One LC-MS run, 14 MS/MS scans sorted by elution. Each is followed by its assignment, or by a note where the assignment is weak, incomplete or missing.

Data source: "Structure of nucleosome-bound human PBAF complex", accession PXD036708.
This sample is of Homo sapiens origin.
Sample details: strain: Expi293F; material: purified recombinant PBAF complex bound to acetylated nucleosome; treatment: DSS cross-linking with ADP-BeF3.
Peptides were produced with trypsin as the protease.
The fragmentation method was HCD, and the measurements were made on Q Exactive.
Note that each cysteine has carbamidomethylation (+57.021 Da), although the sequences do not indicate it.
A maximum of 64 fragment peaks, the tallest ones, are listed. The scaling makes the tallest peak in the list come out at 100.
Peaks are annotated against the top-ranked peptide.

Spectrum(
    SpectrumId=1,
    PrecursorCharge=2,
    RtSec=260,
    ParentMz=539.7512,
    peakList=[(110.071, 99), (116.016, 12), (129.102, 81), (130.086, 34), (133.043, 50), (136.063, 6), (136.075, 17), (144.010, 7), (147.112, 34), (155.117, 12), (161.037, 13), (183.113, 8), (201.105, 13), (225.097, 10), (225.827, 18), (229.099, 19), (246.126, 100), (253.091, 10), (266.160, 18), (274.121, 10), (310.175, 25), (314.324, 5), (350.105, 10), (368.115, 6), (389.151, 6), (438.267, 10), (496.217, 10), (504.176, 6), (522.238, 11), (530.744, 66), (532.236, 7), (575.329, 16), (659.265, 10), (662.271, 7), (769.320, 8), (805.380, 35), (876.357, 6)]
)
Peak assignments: {"y(1) +K": 147.112, "y(2) +Y": 310.175, "y(3) +K": 438.267, "y(4) +H": 575.329, "y(6) +DD": 805.380, "b(2) +CL": 274.121, "b(3) +D": 389.151, "b(4) +D": 504.176, "b(6) +HK": 769.320, "y(1)-H2O": 129.102, "y(1)-NH3": 130.086, "a(1)": 133.043, "a(2)": 246.126, "p-H2O^2": 530.744, "DH-CO internal": 225.097, "DH internal": 253.091, "HK internal": 266.160, "DDHK internal": 496.217, "H immonium": 110.071, "Y immonium": 136.075}
Rank 1: CLDDHKYK
Estimated confidence: confident
Other contenders: none
Chemical formula: C46H71N13O15S
Mass error: -3.2 ppm
Organism: Homo sapiens

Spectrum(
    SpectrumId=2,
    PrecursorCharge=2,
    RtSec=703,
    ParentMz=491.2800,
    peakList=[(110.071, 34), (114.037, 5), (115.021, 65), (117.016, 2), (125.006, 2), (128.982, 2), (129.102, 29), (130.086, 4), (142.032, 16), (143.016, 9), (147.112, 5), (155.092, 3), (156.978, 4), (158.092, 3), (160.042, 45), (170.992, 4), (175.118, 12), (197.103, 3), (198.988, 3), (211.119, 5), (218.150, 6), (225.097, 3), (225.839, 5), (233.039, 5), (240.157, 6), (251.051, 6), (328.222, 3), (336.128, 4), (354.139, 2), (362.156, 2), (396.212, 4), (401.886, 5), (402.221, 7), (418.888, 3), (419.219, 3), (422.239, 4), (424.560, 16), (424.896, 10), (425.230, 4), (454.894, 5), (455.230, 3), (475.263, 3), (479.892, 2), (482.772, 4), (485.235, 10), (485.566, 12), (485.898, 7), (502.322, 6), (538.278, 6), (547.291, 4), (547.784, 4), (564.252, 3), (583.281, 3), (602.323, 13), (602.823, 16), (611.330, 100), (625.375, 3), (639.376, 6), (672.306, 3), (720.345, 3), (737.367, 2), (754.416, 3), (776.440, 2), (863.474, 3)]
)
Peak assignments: {"y(1) +R": 175.118, "y(5)": 625.375, "y(6) +E": 754.416, "y(1)-NH3": 158.092, "b(2)-NH3": 211.119, "b(5)-NH3": 564.252, "p-NH3^2": 482.772, "H immonium": 110.071}
Rank 1: AREHSLLR
Estimated confidence: probable
Other contenders: none
Chemical formula: C41H72N16O12
Mass error: -6.2 ppm
Organism: Homo sapiens

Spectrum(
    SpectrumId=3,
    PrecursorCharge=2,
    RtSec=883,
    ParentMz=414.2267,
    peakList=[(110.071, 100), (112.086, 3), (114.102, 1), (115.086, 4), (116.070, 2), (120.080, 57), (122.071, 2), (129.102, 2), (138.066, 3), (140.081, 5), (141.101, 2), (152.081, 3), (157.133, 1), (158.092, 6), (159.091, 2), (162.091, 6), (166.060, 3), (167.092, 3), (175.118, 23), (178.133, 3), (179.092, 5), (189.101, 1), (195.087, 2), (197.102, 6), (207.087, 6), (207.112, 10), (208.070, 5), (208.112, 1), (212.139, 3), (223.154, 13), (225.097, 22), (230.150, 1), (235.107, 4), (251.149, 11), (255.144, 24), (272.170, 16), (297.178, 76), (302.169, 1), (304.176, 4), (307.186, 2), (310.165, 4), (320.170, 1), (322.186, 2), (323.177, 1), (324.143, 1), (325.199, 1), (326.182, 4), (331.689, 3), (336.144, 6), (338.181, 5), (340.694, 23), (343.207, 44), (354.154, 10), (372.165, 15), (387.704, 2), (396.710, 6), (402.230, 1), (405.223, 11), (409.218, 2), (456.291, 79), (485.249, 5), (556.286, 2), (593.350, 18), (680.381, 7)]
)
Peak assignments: {"y(1) +R": 175.118, "y(2) +P": 272.170, "y(3) +A": 343.207, "y(4) +L": 456.291, "y(5) +H": 593.350, "y(5)^2": 297.178, "y(6) +S": 680.381, "y(6)^2": 340.694, "b(2) +FS": 235.107, "b(3) +H": 372.165, "b(4) +L": 485.249, "b(5) +A": 556.286, "y(1)-NH3": 158.092, "y(2)-NH3": 255.144, "y(3)-H2O": 325.199, "y(3)-NH3": 326.182, "y(6)-H2O^2": 331.689, "b(3)-H2O": 354.154, "a(2)": 207.112, "p-H2O^2": 405.223, "SH-CO internal": 197.102, "SH-H2O internal": 207.087, "HL-CO internal": 223.154, "SH internal": 225.097, "HL internal": 251.149, "SHL-H2O internal": 320.170, "HLA internal": 322.186, "SHL internal": 338.181, "SHLA internal": 409.218, "H immonium": 110.071, "R-NH3 immonium": 112.086, "F immonium": 120.080}
Rank 1: FSHLAPR
Estimated confidence: confident
Other contenders: none
Chemical formula: C38H58N12O9
Mass error: -7.4 ppm
Organism: Homo sapiens

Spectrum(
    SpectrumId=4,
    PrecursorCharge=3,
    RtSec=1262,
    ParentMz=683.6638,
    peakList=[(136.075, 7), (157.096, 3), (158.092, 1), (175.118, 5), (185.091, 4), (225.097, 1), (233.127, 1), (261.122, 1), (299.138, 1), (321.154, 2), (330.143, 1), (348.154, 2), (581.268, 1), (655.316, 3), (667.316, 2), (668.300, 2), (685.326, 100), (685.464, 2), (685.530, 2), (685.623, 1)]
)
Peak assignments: {"y(1) +R": 175.118, "b(2) +SH": 225.097, "y(1)-NH3": 158.092}
Rank 1: SHAEIAEQAKHEAEIETR
Estimated confidence: possible
Other contenders: none

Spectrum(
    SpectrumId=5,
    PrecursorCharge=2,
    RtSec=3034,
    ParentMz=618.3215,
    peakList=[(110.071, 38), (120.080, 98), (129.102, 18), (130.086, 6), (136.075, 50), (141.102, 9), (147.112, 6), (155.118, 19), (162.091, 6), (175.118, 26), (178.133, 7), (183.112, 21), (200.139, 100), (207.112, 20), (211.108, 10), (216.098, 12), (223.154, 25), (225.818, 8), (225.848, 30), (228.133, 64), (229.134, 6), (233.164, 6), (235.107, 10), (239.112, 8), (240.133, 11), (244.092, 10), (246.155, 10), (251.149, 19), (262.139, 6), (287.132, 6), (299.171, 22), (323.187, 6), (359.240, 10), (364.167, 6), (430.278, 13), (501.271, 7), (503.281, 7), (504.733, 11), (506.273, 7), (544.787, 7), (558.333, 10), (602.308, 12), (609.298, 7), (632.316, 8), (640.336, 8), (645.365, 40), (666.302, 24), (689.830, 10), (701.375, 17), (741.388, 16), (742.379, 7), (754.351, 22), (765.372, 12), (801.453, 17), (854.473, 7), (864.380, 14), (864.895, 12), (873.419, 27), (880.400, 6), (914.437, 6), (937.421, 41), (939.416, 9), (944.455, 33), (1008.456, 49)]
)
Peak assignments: {"y(1) +K": 147.112, "y(2) +D": 262.139, "y(4) +LQ": 503.281, "y(5) +H": 640.336, "y(6) +T": 741.388, "y(7) +I": 854.473, "y(8)^2 +F": 501.271, "y(9)^2 +S": 544.787, "b(2) +FS": 235.107, "y(1)-H2O": 129.102, "y(1)-NH3": 130.086, "b(3)-H2O": 364.167, "a(2)": 207.112, "H immonium": 110.071, "F immonium": 120.080}
Rank 1: FSFITHLQDK
Estimated confidence: confident
Other contenders: none
Chemical formula: C58H86N14O16
Mass error: -5.0 ppm
Organism: Homo sapiens
Further peaks fit a co-eluting peptide: HIIENAKQDVDDEYGVSQALAR (4+), giving y(1) 175.118, y(2) 246.155, b(2) 251.149, y(3) 359.240, y(4) 430.278, y(5) 558.333, y(6) 645.365, y(8) 801.453

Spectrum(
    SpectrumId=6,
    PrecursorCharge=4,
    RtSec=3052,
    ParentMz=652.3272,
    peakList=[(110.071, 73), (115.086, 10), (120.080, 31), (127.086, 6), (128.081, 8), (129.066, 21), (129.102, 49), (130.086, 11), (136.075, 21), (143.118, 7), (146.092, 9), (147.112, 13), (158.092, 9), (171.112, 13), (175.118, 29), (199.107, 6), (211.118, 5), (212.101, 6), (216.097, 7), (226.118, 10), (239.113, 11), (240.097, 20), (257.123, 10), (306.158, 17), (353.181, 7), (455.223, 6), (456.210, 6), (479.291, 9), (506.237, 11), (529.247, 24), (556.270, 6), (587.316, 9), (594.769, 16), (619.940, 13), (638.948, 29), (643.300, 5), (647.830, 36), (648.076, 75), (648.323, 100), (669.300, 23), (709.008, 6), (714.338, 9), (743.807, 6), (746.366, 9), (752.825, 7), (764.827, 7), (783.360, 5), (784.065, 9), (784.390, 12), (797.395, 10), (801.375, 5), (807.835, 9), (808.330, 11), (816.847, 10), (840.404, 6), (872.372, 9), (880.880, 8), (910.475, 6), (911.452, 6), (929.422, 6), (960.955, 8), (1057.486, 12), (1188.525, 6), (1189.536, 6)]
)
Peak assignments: {"y(1) +R": 175.118, "y(2) +M": 306.158, "y(4) +AE": 506.237, "y(5) +Y": 669.300, "y(6) +K": 797.395, "y(7) +L": 910.475, "y(18)^3": 746.366, "y(19)^3 +L": 784.065, "b(2) +QQ": 257.123, "y(1)-NH3": 158.092, "y(12)-NH3^2": 783.360, "y(15)-NH3^2": 960.955, "b(2)-H2O": 239.113, "b(2)-NH3": 240.097, "b(3)-NH3": 353.181, "b(14)-NH3^2": 840.404, "p-H2O^4": 647.830, "p-NH3^4": 648.076, "H immonium": 110.071, "F immonium": 120.080, "Y immonium": 136.075, "p-NH3^4 iso1": 648.323}
Rank 1: QQLLADRQAFHMEQLKYAEMR
Estimated confidence: probable
Other contenders: none
Chemical formula: C113H180N34O33S2
Mass error: -3.7 ppm
Organism: Homo sapiens

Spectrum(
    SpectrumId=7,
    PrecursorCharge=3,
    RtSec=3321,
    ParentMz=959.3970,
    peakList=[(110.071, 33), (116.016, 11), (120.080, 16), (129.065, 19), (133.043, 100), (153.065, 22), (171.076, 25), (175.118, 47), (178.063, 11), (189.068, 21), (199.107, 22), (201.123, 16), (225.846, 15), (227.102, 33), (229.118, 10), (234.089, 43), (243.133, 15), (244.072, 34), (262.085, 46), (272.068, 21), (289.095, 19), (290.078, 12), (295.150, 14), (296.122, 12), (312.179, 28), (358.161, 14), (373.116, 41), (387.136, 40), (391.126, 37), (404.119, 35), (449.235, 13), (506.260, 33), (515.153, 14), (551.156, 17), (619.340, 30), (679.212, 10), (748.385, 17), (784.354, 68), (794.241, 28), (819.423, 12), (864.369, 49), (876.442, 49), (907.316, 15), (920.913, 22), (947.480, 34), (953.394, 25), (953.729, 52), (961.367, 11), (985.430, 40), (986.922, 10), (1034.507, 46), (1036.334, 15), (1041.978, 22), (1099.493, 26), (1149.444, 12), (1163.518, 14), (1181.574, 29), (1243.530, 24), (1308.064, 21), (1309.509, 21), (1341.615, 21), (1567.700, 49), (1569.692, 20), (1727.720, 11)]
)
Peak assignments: {"y(1) +R": 175.118, "y(2) +H": 312.179, "y(3) +H": 449.235, "y(4) +G": 506.260, "y(5) +I": 619.340, "y(6) +E": 748.385, "y(7) +A": 819.423, "y(8) +G": 876.442, "y(9) +A": 947.480, "y(10) +S": 1034.507, "y(11) +F": 1181.574, "y(12) +C": 1341.615, "y(14) +PE": 1567.700, "y(14)^2": 784.354, "y(15) +C": 1727.720, "y(15)^2": 864.369, "y(16)^2 +L": 920.913, "y(17)^2 +E": 985.430, "y(18)^2 +I": 1041.978, "y(19)^2 +D": 1099.493, "y(20)^2 +Q": 1163.518, "y(21)^2 +C": 1243.530, "y(22)^2 +E": 1308.064, "b(2) +CT": 262.085, "b(3) +E": 391.126, "b(4) +C": 551.156, "b(5) +Q": 679.212, "b(6) +D": 794.241, "b(7) +I": 907.316, "b(9) +EL": 1149.444, "y(2)-NH3": 295.150, "b(2)-H2O": 244.072, "b(3)-H2O": 373.116, "a(1)": 133.043, "a(2)": 234.089, "p-H2O^3": 953.394, "p-NH3^3": 953.729, "AG internal": 129.065, "PE-CO internal": 199.107, "DI-CO internal": 201.123, "PE internal": 227.102, "DI internal": 229.118, "IE internal": 243.133, "EC-H2O internal": 272.068, "CQ internal": 289.095, "EC internal": 290.078, "DIE internal": 358.161, "CQD internal": 404.119, "H immonium": 110.071, "F immonium": 120.080}
Rank 1: CTECQDIELCPECFSAGAEIGHHR
Estimated confidence: confident
Other contenders: none
Chemical formula: C116H178N36O42S4
Mass error: -3.1 ppm
Organism: Homo sapiens

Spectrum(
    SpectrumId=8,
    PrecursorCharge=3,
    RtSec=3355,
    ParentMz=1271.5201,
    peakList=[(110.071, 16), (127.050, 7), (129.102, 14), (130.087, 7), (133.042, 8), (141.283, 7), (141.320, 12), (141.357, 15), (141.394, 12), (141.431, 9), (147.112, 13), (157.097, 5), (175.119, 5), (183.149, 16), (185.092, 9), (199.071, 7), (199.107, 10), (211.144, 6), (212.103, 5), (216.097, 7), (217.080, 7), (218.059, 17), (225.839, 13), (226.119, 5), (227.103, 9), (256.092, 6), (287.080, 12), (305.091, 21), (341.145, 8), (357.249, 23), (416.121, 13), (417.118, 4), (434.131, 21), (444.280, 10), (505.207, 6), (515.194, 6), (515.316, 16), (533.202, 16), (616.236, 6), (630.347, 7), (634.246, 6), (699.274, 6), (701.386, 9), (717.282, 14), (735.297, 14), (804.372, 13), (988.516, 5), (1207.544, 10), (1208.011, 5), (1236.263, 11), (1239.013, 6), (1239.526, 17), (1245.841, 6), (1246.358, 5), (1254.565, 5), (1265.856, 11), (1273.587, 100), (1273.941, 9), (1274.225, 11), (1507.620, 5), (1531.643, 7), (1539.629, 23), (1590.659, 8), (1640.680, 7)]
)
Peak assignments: {"y(1) +K": 147.112, "y(3) +PI": 357.249, "y(4) +S": 444.280, "y(5) +A": 515.316, "y(6) +D": 630.347, "y(7) +A": 701.386, "y(10) +SSI": 988.516, "y(23)^2": 1239.013, "y(29)^2": 1539.629, "y(31)^2 +TT": 1640.680, "b(2) +CG": 218.059, "b(3) +S": 305.091, "b(4) +E": 434.131, "b(5) +V": 533.202, "b(6) +T": 634.246, "b(7) +T": 735.297, "y(1)-H2O": 129.102, "y(1)-NH3": 130.087, "b(3)-H2O": 287.080, "b(4)-H2O": 416.121, "b(5)-H2O": 515.194, "b(6)-H2O": 616.236, "b(7)-H2O": 717.282, "a(1)": 133.042, "a(5)": 505.207, "p-NH3^3": 1265.856, "SP-CO internal": 157.097, "PI-CO internal": 183.149, "SP internal": 185.092, "SE-H2O internal": 199.071, "TP internal": 199.107, "PI internal": 211.144, "QS internal": 216.097, "SE internal": 217.080, "PE internal": 227.103, "PEN internal": 341.145, "H immonium": 110.071}
Rank 1: CGSEVTTPENSSSPGMMDM(ox)HDDNSNQSSIADASPIK
Estimated confidence: unlikely
Other contenders: CGSEVTTPENSSSPGMM(ox)DMHDDNSNQSSIADASPIK - unlikely; CGSEVTTPENSSSPGM(ox)MDMHDDNSNQSSIADASPIK - unlikely; CGSEVTTPENSSSP(ox)GMMDMHDDNSNQSSIADASPIK - unlikely
Organism: Homo sapiens

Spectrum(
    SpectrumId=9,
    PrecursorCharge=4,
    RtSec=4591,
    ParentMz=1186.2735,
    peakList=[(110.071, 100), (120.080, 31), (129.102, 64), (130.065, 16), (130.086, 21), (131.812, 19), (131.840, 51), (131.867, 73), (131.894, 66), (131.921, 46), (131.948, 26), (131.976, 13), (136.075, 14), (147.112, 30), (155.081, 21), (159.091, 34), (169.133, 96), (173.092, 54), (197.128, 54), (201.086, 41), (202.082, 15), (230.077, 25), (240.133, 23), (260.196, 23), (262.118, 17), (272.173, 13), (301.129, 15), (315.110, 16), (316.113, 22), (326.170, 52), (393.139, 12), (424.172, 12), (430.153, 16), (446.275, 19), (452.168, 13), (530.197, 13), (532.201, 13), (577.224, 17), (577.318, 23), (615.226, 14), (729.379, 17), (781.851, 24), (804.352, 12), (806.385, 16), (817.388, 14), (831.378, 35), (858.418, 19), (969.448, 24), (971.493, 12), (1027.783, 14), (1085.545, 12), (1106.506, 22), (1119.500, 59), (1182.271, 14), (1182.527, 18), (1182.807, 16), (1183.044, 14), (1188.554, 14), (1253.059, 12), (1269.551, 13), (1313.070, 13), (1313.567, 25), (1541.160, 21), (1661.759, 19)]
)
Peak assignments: {"y(1) +K": 147.112, "y(2) +L": 260.196, "y(3) +W": 446.275, "y(4) +M": 577.318, "y(6) +ND": 806.385, "y(7) +Y": 969.448, "y(8) +H": 1106.506, "y(17)^2": 1119.500, "y(20)^2 +NGE": 1269.551, "y(21)^2 +S": 1313.070, "y(25)^2": 1541.160, "y(25)^3": 1027.783, "b(2) +AE": 201.086, "b(3) +D": 316.113, "b(4) +N": 430.153, "b(5) +F": 577.224, "b(7) +NL": 804.352, "b(13)^2": 781.851, "b(14) +V": 1661.759, "b(14)^2": 831.378, "b(22)^2": 1253.059, "y(1)-H2O": 129.102, "y(1)-NH3": 130.086, "a(2)": 173.092, "PG internal": 155.081, "VP-CO internal": 169.133, "VP internal": 197.128, "SN internal": 202.082, "DN internal": 230.077, "NF internal": 262.118, "HY internal": 301.129, "PGC internal": 315.110, "PVE internal": 326.170, "YND internal": 393.139, "PGCH internal": 452.168, "HYND internal": 530.197, "H immonium": 110.071, "F immonium": 120.080, "Y immonium": 136.075, "W immonium": 159.091, "y(21)^2 iso1": 1313.567}
Rank 1: AEDNFNLEKEKEDVPVEMSNGEPGCHYFEQLHYNDMWLK
Estimated confidence: probable
Other contenders: none
Chemical formula: C208H301N53O69S3
Mass error: -3.9 ppm
Organism: Homo sapiens

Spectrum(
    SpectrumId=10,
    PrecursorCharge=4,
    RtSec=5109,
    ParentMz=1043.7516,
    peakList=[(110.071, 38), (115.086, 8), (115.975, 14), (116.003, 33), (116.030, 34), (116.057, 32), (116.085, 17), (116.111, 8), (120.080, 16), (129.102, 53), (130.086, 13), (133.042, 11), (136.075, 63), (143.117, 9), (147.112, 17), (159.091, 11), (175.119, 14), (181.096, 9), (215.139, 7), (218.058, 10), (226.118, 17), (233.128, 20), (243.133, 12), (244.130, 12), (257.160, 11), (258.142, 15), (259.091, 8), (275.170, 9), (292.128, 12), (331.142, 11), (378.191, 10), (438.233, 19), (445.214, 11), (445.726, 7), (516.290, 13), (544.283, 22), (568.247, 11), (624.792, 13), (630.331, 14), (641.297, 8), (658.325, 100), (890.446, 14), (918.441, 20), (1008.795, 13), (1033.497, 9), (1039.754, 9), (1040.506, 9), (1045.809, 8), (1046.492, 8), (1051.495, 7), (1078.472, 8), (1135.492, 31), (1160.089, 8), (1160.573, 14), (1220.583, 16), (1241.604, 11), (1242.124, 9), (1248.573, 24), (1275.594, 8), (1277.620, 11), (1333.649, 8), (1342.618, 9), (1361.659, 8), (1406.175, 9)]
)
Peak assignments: {"y(1) +K": 147.112, "y(2) +Q": 275.170, "y(3) +Y": 438.233, "y(8)": 1051.495, "y(10) +SH": 1275.594, "y(19)^2": 1160.089, "y(20)^2 +Y": 1241.604, "y(23)^2 +EEA": 1406.175, "b(5)": 445.214, "b(6) +V": 544.283, "b(7) +N": 658.325, "b(8)^2 +P": 378.191, "b(9) +Y": 918.441, "b(10) +C": 1078.472, "b(11) +G": 1135.492, "b(11)^2": 568.247, "b(12) +L": 1248.573, "b(12)^2": 624.792, "b(13) +I": 1361.659, "y(1)-H2O": 129.102, "y(1)-NH3": 130.086, "y(2)-H2O": 257.160, "y(2)-NH3": 258.142, "y(8)-H2O": 1033.497, "b(7)-NH3": 641.297, "a(6)": 516.290, "a(7)": 630.331, "a(9)": 890.446, "a(12)": 1220.583, "IE-CO internal": 215.139, "CG internal": 218.058, "IE internal": 243.133, "DK internal": 244.130, "EE internal": 259.091, "YQ internal": 292.128, "CGL internal": 331.142, "H immonium": 110.071, "F immonium": 120.080, "C(cam) immonium": 133.042, "Y immonium": 136.075}
Rank 1: RSGSGVNPYCGLIEEAYGLDKIEFLQSHENQEIYQK
Estimated confidence: probable
Other contenders: none
Chemical formula: C183H279N49O61S
Mass error: -4.4 ppm
Organism: Homo sapiens

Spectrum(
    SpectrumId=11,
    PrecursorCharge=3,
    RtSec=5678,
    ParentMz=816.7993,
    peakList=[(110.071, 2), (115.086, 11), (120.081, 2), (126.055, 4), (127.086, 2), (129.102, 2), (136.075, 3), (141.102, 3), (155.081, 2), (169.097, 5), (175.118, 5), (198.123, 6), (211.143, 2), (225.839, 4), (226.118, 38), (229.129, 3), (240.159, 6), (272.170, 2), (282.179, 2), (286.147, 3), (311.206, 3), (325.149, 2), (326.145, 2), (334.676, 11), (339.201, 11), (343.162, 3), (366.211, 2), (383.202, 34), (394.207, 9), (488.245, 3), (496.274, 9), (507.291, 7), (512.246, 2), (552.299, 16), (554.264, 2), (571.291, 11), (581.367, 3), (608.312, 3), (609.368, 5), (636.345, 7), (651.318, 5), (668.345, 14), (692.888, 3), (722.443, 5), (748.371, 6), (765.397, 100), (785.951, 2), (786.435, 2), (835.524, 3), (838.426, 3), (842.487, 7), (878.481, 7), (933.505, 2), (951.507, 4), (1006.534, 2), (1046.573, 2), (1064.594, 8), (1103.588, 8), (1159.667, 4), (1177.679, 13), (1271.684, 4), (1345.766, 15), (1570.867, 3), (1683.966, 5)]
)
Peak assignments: {"y(1) +R": 175.118, "y(5)": 571.291, "y(5)^2": 286.147, "y(6) +P": 668.345, "y(6)^2": 334.676, "y(7) +P": 765.397, "y(7)^2": 383.202, "y(8) +I": 878.481, "y(9) +Q": 1006.534, "y(10) +P": 1103.588, "y(10)^2": 552.299, "y(12) +PA": 1271.684, "y(12)^2": 636.345, "y(13)^2 +L": 692.888, "b(16)^2": 785.951, "b(17) +I": 1683.966, "b(17)^2": 842.487, "y(2)-NH3": 229.129, "y(5)-NH3": 554.264, "y(6)-NH3": 651.318, "y(7)-NH3": 748.371, "GP-CO internal": 127.086, "PA-CO internal": 141.102, "GP internal": 155.081, "PA internal": 169.097, "PQ-CO internal": 198.123, "LP internal": 211.143, "PQ internal": 226.118, "LPA internal": 282.179, "PNN internal": 326.145, "PQI internal": 339.201, "GPST internal": 343.162, "PAPQ internal": 394.207, "PAPQI internal": 507.291}
Rank 1: RGPSTPGGKLILPAPQIPPPNNAR
Estimated confidence: probable
Other contenders: none
Chemical formula: C109H182N34O30
Mass error: -0.0 ppm
Organism: Homo sapiens

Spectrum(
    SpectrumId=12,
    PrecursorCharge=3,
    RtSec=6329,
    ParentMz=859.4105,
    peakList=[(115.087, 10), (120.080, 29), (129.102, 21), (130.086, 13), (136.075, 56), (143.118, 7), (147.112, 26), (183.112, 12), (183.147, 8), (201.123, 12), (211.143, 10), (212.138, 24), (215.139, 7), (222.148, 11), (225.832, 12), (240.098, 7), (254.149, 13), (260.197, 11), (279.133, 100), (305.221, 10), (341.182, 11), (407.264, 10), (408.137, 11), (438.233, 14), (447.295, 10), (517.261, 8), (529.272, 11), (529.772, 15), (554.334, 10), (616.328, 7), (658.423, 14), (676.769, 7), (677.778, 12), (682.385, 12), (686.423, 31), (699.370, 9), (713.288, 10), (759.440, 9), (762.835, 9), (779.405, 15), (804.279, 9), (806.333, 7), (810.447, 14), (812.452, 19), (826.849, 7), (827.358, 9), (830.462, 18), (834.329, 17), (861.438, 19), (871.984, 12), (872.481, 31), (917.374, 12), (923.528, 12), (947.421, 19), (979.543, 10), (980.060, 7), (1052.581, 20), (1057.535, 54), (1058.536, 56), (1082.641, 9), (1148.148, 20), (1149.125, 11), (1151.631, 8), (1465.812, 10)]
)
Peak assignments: {"y(1) +K": 147.112, "y(2) +I": 260.197, "y(3) +F": 407.264, "y(4) +F": 554.334, "y(5) +Q": 682.385, "y(6) +Q": 810.447, "y(7) +L": 923.528, "y(8) +E": 1052.581, "y(9) +V": 1151.631, "b(7)": 834.329, "b(8) +I": 947.421, "b(11)^2 +YED": 677.778, "b(12)^2 +A": 713.288, "b(13)^2 +V": 762.835, "b(14)^2 +E": 827.358, "y(1)-H2O": 129.102, "y(1)-NH3": 130.086, "YED internal": 408.137, "F immonium": 120.080, "Y immonium": 136.075}
Rank 1: MNRTDSEIYEDAVELQQFFIK
Estimated confidence: confident
Other contenders: none
Chemical formula: C114H174N28O38S
Mass error: -6.5 ppm
Organism: Homo sapiens

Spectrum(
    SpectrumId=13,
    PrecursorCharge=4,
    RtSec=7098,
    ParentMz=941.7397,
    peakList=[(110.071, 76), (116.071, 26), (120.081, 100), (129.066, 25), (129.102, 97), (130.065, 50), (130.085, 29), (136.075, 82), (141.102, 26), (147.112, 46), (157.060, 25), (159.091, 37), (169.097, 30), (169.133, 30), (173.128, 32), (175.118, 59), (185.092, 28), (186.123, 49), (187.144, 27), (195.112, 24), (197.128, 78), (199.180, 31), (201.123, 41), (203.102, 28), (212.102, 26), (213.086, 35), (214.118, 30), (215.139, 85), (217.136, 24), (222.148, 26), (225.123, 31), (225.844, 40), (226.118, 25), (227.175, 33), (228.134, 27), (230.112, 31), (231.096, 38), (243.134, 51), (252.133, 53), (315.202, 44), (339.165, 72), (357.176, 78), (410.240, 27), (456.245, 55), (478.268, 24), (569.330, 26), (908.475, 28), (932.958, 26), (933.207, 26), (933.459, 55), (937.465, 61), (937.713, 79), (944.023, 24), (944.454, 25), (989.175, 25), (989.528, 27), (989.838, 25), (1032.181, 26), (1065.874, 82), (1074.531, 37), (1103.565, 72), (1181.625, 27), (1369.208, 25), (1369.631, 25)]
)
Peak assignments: {"y(1) +K": 147.112, "y(3) +PA": 315.202, "y(4) +Y": 478.268, "y(21)^2": 1181.625, "y(26)^3": 989.175, "y(27)^3 +E": 1032.181, "y(28)^3 +T": 1065.874, "y(29)^3 +I": 1103.565, "b(2) +EL": 243.134, "b(3) +N": 357.176, "b(4) +V": 456.245, "b(5) +I": 569.330, "y(1)-H2O": 129.102, "y(1)-NH3": 130.085, "y(2)-NH3": 201.123, "b(2)-H2O": 225.123, "b(3)-H2O": 339.165, "a(2)": 215.139, "Y immonium": 136.075}
Rank 1: ELNVITETQCTLGLTALRSDEVIDLMIKEYPAK
Estimated confidence: probable
Other contenders: none
Chemical formula: C164H275N41O55S2
Mass error: -3.4 ppm
Organism: Homo sapiens

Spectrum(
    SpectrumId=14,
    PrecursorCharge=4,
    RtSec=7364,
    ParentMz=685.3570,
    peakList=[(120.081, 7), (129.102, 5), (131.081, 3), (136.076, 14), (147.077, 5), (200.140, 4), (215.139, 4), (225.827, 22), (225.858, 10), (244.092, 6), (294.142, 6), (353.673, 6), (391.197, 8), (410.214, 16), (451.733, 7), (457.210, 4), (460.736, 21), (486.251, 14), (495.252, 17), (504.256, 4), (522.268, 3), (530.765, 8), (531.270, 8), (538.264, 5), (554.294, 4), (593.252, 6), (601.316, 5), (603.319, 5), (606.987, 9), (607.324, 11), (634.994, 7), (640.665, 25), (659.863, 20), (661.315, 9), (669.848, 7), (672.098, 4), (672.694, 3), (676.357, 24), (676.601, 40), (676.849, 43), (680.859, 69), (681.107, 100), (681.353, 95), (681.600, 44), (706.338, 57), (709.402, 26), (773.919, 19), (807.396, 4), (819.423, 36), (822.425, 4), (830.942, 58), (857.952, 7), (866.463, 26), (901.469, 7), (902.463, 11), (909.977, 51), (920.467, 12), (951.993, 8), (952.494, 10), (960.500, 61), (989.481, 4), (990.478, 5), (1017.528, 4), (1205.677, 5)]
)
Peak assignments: {"y(10)^2": 603.319, "y(11)^2 +I": 659.863, "y(12)^2 +V": 709.402, "y(13)^2 +E": 773.919, "y(14)^2 +N": 830.942, "y(14)^3": 554.294, "y(15)^2 +A": 866.463, "y(16)^2 +S": 909.977, "y(16)^3": 606.987, "y(17)^2 +T": 960.500, "y(17)^3": 640.665, "b(5)": 593.252, "b(6) +L": 706.338, "b(6)^2": 353.673, "b(7) +L": 819.423, "b(7)^2": 410.214, "b(8) +T": 920.467, "b(8)^2": 460.736, "b(9)^2 +S": 504.256, "b(12)^2 +ANE": 661.315, "y(1)-H2O": 129.102, "y(14)-NH3^2": 822.425, "y(15)-NH3^2": 857.952, "y(16)-NH3^2": 901.469, "y(17)-NH3^2": 951.993, "b(8)-H2O": 902.463, "b(8)-H2O^2": 451.733, "b(9)-H2O": 989.481, "b(9)-NH3": 990.478, "b(9)-H2O^2": 495.252, "b(10)-H2O^2": 530.765, "p-H2O^4": 680.859, "p-NH3^4": 681.107, "LT internal": 215.139, "NE internal": 244.092, "EIKD internal": 486.251, "Y immonium": 136.076, "b(10)-H2O^2 iso1": 531.270, "y(16)^3 iso1": 607.324, "p-NH3^4 iso1": 681.353, "p-NH3^4 iso2": 681.600, "y(17)-NH3^2 iso1": 952.494}
Rank 1: DGKYELLTSANEVIVEEIKDLMTK
Estimated confidence: probable
Other contenders: none
Chemical formula: C120H200N28O42S
Mass error: -3.9 ppm
Organism: Homo sapiens